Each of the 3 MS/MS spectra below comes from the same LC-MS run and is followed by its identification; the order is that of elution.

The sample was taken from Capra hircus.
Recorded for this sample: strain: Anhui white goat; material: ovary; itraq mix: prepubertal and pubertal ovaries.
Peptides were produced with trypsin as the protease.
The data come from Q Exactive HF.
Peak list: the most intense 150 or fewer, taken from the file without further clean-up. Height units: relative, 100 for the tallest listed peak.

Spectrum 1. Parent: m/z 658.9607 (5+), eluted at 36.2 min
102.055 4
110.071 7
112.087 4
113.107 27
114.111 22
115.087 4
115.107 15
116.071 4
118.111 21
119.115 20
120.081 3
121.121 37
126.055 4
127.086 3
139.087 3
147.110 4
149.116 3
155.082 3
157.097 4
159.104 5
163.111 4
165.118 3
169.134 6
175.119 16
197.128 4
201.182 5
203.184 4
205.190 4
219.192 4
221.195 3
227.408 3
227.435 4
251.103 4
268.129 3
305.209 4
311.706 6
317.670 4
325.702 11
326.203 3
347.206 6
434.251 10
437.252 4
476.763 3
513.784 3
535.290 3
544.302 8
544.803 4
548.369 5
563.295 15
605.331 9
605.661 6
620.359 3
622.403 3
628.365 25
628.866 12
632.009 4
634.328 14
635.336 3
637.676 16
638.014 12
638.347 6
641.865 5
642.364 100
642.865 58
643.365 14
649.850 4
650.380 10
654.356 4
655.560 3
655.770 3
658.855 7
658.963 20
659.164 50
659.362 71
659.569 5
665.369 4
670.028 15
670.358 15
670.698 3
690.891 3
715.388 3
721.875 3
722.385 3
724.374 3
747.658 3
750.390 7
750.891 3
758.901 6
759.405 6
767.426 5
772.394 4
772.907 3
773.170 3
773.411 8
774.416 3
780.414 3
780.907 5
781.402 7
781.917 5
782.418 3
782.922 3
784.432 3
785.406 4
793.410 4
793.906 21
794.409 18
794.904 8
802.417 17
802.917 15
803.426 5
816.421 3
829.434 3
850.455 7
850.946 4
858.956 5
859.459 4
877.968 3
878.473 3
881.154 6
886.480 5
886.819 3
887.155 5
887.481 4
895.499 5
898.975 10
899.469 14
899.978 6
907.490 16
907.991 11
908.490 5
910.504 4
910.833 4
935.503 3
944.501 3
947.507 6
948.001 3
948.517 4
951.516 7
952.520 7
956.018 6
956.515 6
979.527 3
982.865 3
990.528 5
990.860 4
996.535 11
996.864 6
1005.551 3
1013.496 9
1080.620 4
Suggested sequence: [iTRAQ8plex]-EEAPSLRPVPPPISGGGYRPRPVTETAR
Conf.: confident
Formula: C138[13C]7H236N43[15N]O43; Theoretical neutral mass: 3289.7838 Da; Protein: Fibrinogen beta chain (FGB, A0A452ENA3)
Peak annotations: 102.055 is imm(E); 112.087 is imm(R-NH3); 113.107 is reporter; 114.111 is reporter; 115.107 is reporter; 118.111 is reporter; 119.115 is reporter; 121.121 is reporter; 169.134 is int. PV-CO; 175.119 is y1; 197.128 is int. PV; 347.206 is y3; 434.251 is b1; 513.784 is y9 2+; 535.290 is y15 3+; 544.302 is b7 2+; 544.803 is b7 2+ M+1; 563.295 is b2; 605.331 is y17 3+; 605.661 is y17 3+ M+1; 634.328 is b3; 635.336 is b3 M+1; 637.676 is y18 3+; 638.014 is y18 3+ M+1; 638.347 is y18 3+ M+2; 642.364 is b9 2+; 642.865 is b9 2+ M+1; 643.365 is b9 2+ M+2; 655.560 is parent-NH3 5+; 658.963 is parent 5+; 659.164 is parent 5+ M+1; 659.362 is parent 5+ M+2; 659.569 is parent 5+ M+3; 670.028 is y19 3+; 670.358 is y19 3+ M+1; 670.698 is y19 3+ M+2; 690.891 is b10 2+; 721.875 is y13-NH3 2+; 750.390 is y14-NH3 2+; 750.891 is y14-NH3 2+ M+1; 758.901 is y14 2+; 759.405 is y14 2+ M+1; 773.411 is y7; 774.416 is y7 M+1; 793.410 is y15-H2O 2+; 793.906 is y15-NH3 2+; 794.409 is y15-NH3 2+ M+1; 794.904 is y15-NH3 2+ M+2; 802.417 is y15 2+; 802.917 is y15 2+ M+1; 850.455 is y16-NH3 2+; 858.956 is y16 2+; 859.459 is y16 2+ M+1; 886.480 is y25 3+; 886.819 is y25 3+ M+1; 887.155 is y25 3+ M+2; 898.975 is y17-NH3 2+; 899.469 is y17-NH3 2+ M+1; 899.978 is y17-NH3 2+ M+2; 907.490 is y17 2+; 907.991 is y17 2+ M+1; 908.490 is y17 2+ M+2; 947.507 is y18-NH3 2+; 948.001 is y18-NH3 2+ M+1; 956.018 is y18 2+; 956.515 is y18 2+ M+1

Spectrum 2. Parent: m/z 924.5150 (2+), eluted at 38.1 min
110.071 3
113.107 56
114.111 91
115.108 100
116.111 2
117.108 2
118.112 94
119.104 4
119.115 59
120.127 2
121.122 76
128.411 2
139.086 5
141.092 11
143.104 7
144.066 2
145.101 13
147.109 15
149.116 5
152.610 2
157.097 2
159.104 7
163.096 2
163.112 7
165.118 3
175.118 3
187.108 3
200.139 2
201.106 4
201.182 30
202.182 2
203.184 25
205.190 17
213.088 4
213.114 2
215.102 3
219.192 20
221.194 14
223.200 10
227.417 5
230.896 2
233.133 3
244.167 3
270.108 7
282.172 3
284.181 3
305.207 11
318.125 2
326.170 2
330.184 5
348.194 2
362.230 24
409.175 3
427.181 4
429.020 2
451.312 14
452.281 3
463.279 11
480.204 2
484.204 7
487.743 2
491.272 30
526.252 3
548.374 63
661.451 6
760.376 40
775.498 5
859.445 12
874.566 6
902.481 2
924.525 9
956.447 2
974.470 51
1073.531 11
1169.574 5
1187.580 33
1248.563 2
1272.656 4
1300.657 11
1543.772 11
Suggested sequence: [iTRAQ8plex]-GEGPDVDVNLPK[iTRAQ8plex]
Conf.: confident
Formula: C67[13C]14H134N20[15N]2O26; Theoretical neutral mass: 1847.0250 Da; Protein: AHNAK nucleoprotein (AHNAK, A0A452EQJ4)
Peak annotations: 113.107 is reporter; 114.111 is reporter; 115.108 is reporter; 116.111 is reporter; 117.108 is reporter; 118.112 is reporter; 119.104 is reporter; 119.115 is reporter; 121.122 is reporter; 187.108 is int. DV-CO; 213.088 is int. PD; 215.102 is int. DV; 270.108 is int. GPD; 362.230 is b1; 427.181 is int. PDVD; 451.312 is y1; 463.279 is a2; 491.272 is b2; 526.252 is int. PDVDV; 548.374 is y2; 661.451 is y3; 760.376 is b5; 775.498 is y4; 859.445 is b6; 874.566 is y5; 956.447 is b7-H2O; 974.470 is b7; 1073.531 is b8; 1169.574 is b9-H2O; 1187.580 is b9; 1300.657 is b10

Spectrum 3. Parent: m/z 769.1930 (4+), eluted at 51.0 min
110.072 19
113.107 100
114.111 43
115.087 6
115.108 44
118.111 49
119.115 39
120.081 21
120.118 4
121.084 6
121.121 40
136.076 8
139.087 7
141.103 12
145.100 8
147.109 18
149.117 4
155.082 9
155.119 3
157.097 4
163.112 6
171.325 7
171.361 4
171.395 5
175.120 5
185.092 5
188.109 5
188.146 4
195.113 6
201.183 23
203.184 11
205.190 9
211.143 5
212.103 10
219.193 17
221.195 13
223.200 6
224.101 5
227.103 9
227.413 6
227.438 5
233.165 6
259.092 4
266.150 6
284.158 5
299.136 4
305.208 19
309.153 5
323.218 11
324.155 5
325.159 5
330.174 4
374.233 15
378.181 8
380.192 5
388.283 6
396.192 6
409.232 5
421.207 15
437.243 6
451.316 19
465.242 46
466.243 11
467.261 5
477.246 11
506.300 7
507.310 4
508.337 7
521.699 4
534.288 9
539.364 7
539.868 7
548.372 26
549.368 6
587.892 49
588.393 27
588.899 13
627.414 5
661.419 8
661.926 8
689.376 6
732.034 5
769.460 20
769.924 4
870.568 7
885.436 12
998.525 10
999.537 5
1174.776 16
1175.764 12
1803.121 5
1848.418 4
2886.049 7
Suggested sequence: [iTRAQ8plex]-C[Carbamidomethyl]PPPELPGGPSVFIFPPK[iTRAQ8plex]PK[iTRAQ8plex]
Conf.: probable
Formula: C125[13C]21H229N32[15N]3O34S; Theoretical neutral mass: 3072.7602 Da
Peak annotations: 113.107 is reporter; 114.111 is reporter; 115.108 is reporter; 118.111 is reporter; 119.115 is reporter; 120.118 is reporter; 121.121 is reporter; 212.103 is int. PGG; 266.150 is int. PSV-H2O; 284.158 is int. PSV; 299.136 is int. GGPS; 309.153 is int. PGGP; 324.155 is int. PPE; 421.207 is int. PPPE; 437.243 is a1; 451.316 is y1; 465.242 is b1; 466.243 is b1 M+1; 534.288 is int. PPPEL; 539.364 is y4 2+; 539.868 is y4 2+ M+1; 548.372 is y2; 587.892 is y5 2+; 588.393 is y5 2+ M+1; 588.899 is y5 2+ M+2; 627.414 is int. PPK[iTRAQ8plex]; 661.419 is y6 2+; 661.926 is y6 2+ M+1; 885.436 is b5; 998.525 is b6; 1174.776 is y5